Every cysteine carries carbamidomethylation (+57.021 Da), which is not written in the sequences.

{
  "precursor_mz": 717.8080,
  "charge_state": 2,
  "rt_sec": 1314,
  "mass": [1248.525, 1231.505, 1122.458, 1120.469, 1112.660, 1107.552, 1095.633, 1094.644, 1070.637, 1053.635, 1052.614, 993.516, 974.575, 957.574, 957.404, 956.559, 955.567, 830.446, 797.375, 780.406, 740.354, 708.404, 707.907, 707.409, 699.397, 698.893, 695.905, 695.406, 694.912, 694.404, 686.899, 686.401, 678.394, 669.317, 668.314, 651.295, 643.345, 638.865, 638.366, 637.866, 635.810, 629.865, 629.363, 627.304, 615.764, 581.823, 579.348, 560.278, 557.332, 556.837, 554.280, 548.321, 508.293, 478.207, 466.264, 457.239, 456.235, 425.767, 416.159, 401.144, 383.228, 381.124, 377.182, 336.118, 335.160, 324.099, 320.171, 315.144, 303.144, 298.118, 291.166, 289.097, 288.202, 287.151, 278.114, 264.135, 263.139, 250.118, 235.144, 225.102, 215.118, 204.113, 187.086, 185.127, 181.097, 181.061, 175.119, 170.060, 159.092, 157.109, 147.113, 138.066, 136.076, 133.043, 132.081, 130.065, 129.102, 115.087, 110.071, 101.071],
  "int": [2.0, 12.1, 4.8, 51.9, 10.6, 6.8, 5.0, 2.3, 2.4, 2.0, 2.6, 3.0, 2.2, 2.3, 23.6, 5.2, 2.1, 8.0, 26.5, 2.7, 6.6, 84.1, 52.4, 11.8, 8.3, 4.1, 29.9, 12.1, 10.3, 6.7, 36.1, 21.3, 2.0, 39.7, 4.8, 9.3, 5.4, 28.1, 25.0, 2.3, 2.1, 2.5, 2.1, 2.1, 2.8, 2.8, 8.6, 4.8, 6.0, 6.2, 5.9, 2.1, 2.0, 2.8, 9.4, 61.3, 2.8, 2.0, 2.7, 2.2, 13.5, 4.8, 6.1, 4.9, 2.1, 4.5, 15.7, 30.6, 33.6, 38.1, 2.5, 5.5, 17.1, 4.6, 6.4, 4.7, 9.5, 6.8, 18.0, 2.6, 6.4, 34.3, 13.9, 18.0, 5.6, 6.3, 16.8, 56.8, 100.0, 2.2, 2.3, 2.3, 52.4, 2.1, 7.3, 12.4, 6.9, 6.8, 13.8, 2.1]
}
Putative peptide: WQYCGAPDGSQR[Label:13C(6)15N(4)] [almost certain]
Modified residues: a heavy SILAC label on R12 | Molecular formula: C54[13C]6H85N15[15N]4O20S | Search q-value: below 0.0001 | Protein match: DNA-directed RNA polymerase I subunit RPA49 (POLR1E, Q9GZS1) | Order not shown by the fragments: P7-D8, G9-Q11
Labelled peaks: 101.071 Imm-Q, 133.043 Imm-C(cam), 136.076 Imm-Y, 159.092 Imm-W, 185.127 y1, 287.151 a2, 289.097 CGA internal, 298.118 b2-NH3, 315.144 b2, 335.160 y6²⁺, 381.124 YCG internal, 457.239 y4, 478.207 b3, 615.764 y11-H2O²⁺, 669.317 y6, 740.354 y7, 797.375 y8, 957.404 y9, 1120.469 y10, 1231.505 y11-NH3, 1248.525 y11

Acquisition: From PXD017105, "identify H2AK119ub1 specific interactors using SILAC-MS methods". The sample comes from Homo sapiens. Experimental condition: strain: HEK293T; material: nuclear extract pull-down; extract: mononucleosome pull-down, in-gel digest; bait: H2AK119ub1 mononucleosome and unmodified H2A mononucleosome mixed. Protease for the digest: trypsin. Acquired on Q Exactive with HCD.